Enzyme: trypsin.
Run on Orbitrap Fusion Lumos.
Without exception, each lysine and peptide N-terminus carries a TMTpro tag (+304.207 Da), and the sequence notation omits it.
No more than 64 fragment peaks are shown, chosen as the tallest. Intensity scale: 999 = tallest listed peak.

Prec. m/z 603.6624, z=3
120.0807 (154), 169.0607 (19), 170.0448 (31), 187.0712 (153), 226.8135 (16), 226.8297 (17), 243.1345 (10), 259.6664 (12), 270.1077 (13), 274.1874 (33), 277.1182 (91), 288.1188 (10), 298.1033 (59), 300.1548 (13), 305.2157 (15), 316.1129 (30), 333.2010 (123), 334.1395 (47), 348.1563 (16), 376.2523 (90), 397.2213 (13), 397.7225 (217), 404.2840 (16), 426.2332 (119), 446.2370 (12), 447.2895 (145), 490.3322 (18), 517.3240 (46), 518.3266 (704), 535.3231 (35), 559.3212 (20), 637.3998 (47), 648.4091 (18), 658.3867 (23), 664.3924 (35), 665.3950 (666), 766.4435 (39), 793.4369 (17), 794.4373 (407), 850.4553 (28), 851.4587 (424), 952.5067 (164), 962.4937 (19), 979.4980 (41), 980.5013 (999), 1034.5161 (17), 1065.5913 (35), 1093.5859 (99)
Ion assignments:
m/z 535.3231: b2
m/z 274.1874: y2
m/z 658.3867: y6
m/z 559.3212: y5
m/z 648.4091: b3
m/z 1034.5161: b7-H2O
m/z 404.2840: b1
m/z 305.2157: intact tag
m/z 446.2370: y4
Call: VMIDDSSVVIGDVR (90%)
Molecular formula: C71[13C]7H134N18[15N]2O26S; Calculated monoisotopic mass: 1807.9674 Da; Mass error: -1.1 ppm; Explained intensity: 4%; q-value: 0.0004; Observed mass: 1807.965 Da; Order not shown by the fragments: D4-V8, G11-D12, V13-R14